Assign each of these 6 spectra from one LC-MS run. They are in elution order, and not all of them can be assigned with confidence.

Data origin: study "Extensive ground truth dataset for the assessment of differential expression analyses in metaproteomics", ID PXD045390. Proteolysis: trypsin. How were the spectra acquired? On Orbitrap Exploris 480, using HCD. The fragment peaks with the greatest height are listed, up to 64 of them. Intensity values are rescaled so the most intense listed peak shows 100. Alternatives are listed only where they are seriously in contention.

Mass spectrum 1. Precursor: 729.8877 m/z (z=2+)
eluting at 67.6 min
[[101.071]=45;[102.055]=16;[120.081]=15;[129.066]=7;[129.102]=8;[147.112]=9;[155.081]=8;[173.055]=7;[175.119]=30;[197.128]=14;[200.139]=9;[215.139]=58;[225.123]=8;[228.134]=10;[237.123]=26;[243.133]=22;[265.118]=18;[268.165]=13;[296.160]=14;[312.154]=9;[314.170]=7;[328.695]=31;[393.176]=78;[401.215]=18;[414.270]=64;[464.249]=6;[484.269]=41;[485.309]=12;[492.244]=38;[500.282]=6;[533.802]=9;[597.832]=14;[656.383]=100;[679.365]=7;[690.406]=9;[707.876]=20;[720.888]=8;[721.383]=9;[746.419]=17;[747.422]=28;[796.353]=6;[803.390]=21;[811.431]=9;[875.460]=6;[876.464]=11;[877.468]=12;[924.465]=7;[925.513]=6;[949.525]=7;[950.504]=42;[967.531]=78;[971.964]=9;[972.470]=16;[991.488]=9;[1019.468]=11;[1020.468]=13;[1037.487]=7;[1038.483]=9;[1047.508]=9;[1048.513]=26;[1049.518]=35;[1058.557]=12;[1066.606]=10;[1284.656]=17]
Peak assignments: 175.119 [y1], 401.215 [y3], 656.383 [y5], 967.531 [y8], 484.269 [y8^2], 1066.606 [y9], 533.802 [y9^2], 597.832 [y10^2], 679.365 [y11^2], 265.118 [b2], 393.176 [b3], 492.244 [b4], 803.390 [b7], 1058.557 [b9], 1284.656 [b11], 949.525 [y8-H2O], 950.504 [y8-NH3], 237.123 [a2], 464.249 [a4], 720.888 [precursor-H2O^2], 197.128 [internal-VP], 200.139 [internal-QV-CO], 228.134 [internal-QV], 312.154 [internal-PVD], 314.170 [internal-VDV], 101.071 [imm(Q)], 102.055 [imm(E)], 721.383 [precursor-H2O^2+i]
Putative IDs:
- TYQVPVDVRPER (secure, 99%)
Mods: none
Error: -1.3 ppm
Stretches of unproven order: P5-D7, V8-R9, P10-E11

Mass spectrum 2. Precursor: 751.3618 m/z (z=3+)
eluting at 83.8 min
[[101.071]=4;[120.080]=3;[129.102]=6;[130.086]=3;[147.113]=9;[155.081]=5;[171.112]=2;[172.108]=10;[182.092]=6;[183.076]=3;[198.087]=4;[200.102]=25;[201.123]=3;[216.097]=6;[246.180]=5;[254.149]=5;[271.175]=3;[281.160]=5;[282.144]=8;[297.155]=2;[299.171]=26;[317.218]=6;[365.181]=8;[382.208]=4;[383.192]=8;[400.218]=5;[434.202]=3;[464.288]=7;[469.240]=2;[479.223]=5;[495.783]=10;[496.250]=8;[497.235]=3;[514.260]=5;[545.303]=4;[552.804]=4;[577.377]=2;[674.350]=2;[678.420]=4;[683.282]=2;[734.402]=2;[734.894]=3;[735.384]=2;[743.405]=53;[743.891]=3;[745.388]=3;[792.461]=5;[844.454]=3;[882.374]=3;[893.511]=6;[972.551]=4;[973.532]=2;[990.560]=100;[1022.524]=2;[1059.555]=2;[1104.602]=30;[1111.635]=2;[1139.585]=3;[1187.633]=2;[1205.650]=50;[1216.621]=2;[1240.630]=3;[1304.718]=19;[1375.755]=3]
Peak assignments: 147.113 [y1], 201.123 [b2], 674.350 [b7], 745.388 [b8], 129.102 [y1-H2O], 130.086 [y1-NH3], 297.155 [b4-H2O], 120.080 [imm(F)]
Putative IDs:
- VTGGLM[+15.9949]VAETDDHMRFLSEK (outside chance, 15%)
- ASGSVVVAHYAGATVAQMN[+0.9840]DFR (outside chance, 10%)

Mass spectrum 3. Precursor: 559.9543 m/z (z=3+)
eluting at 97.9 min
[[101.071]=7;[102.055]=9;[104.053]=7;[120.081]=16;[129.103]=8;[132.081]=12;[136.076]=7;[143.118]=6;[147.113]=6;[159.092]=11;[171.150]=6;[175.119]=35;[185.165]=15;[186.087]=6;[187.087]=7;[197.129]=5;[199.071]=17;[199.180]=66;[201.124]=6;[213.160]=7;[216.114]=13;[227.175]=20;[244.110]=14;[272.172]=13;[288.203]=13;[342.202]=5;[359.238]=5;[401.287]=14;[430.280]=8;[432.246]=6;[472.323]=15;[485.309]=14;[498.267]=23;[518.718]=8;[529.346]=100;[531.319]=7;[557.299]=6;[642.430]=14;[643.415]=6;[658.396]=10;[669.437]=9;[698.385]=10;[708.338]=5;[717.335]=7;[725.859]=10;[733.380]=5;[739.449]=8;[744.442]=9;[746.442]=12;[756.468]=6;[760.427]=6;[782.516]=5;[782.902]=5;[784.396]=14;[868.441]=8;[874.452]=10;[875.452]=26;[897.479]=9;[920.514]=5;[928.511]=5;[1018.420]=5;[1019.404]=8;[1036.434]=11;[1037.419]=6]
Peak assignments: 175.119 [y1], 288.203 [y2], 401.287 [y3], 472.323 [y4], 529.346 [y5], 642.430 [y6], 756.468 [y7], 227.175 [b2], 342.202 [b3], 1036.434 [b10], 739.449 [y7-NH3], 717.335 [y14-H2O^2], 1018.420 [b10-H2O], 1019.404 [b10-NH3], 199.180 [a2], 186.087 [internal-QG], 101.071 [imm(Q)]
Putative IDs:
- LLDQGQAGDNIGALIR + an aluminium ion in place of three protons (+23.958 Da) (site open) (probable, 90%)

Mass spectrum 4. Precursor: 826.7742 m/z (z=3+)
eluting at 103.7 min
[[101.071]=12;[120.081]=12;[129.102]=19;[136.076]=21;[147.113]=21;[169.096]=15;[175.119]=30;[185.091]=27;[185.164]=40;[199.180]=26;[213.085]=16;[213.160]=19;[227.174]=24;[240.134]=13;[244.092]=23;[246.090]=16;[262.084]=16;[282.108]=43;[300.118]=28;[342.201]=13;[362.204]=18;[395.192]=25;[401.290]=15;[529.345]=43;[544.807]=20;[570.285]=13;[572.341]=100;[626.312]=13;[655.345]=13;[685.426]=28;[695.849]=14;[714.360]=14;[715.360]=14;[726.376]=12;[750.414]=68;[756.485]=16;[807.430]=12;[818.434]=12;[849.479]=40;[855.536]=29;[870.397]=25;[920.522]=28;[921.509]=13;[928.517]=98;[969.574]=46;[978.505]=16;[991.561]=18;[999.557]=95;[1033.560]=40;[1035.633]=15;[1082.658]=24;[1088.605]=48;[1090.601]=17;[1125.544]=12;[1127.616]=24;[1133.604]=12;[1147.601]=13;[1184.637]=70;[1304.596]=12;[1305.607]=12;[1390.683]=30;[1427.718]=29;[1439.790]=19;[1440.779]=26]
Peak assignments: 147.113 [y1], 750.414 [y7], 849.479 [y8], 920.522 [y9], 991.561 [y10], 1088.605 [y11], 544.807 [y11^2], 1033.560 [y19^2], 1133.604 [y21^2], 213.085 [b2], 300.118 [b3], 626.312 [b6], 1147.601 [b10], 1390.683 [b12], 695.849 [b12^2], 129.102 [y1-H2O], 282.108 [b3-H2O], 395.192 [b4-H2O], 185.091 [a2], 240.134 [internal-PAA], 101.071 [imm(Q)], 136.076 [imm(Y)]
Putative IDs:
- DPSINVIH[+57.0215]TINEPAAVGAYQALK (favoured, 70%)

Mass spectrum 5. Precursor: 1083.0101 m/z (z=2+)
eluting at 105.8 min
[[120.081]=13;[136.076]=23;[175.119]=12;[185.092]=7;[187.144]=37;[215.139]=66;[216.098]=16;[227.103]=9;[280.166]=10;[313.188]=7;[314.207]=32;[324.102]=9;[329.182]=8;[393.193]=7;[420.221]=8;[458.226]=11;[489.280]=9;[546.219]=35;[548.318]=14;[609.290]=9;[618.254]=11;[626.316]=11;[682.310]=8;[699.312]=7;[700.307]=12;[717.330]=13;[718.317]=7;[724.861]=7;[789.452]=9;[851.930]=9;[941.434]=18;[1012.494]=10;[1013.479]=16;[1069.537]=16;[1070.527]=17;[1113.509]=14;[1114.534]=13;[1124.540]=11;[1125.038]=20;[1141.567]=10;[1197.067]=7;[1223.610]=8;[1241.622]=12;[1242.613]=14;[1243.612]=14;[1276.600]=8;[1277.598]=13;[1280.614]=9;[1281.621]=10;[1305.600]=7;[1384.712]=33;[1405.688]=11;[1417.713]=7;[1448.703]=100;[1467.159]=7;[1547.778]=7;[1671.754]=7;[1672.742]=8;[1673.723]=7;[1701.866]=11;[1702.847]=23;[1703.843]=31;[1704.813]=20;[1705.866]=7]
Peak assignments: 175.119 [y1], 393.193 [y3], 1223.610 [y11], 1280.614 [y12], 1448.703 [y14], 724.861 [y14^2], 1547.778 [y15], 216.098 [b2], 329.182 [b3], 458.226 [b4], 618.254 [b5], 717.330 [b6], 1384.712 [y14-CH4SO], 699.312 [b6-H2O], 700.307 [b6-NH3], 120.081 [imm(F)], 1281.621 [y12+i]
Putative IDs:
- TNIEC[+57.0215]VPAGPFSGPM[+15.9949]VVSMR (probable, 85%)
Mods: carbamidomethylation on C5 and oxidation on M15
Error: -2.7 ppm
Stretches of unproven order: T1-N2, P7-A8, P10-V17, S18-M19

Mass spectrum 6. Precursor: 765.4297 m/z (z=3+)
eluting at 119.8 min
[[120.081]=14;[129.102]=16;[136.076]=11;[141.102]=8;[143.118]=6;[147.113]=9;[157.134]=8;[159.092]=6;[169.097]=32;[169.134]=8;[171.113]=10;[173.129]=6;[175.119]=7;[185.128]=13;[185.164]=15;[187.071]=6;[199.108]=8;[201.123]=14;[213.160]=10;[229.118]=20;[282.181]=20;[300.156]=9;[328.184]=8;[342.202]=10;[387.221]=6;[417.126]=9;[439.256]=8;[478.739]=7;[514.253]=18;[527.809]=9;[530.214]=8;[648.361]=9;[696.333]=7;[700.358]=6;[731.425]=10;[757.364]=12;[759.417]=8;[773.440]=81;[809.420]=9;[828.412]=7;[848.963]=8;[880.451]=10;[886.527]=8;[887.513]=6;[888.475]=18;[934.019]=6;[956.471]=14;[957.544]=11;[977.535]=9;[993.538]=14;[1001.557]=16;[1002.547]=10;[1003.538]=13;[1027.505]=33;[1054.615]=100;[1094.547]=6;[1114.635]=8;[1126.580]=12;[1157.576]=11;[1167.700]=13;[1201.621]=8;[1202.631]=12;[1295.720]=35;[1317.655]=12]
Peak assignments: 147.113 [y1], 773.440 [y7], 387.221 [y7^2], 886.527 [y8], 1054.615 [y10], 527.809 [y10^2], 1167.700 [y11], 185.128 [b2], 700.358 [b7], 757.364 [b8], 828.412 [b9], 956.471 [b10], 1027.505 [b11], 1126.580 [b12], 129.102 [y1-H2O], 157.134 [a2], 759.417 [precursor-NH3^3], 282.181 [internal-LPA], 300.156 [internal-LDA], 514.253 [internal-PVTDT]
Putative IDs:
- IAESLDAGAQAVLPAIPVTDTLK at M+1 (secure, 99%)
Mods: none
Stretches of unproven order: I1-A2, E3-A7, P14-A15, P17-L22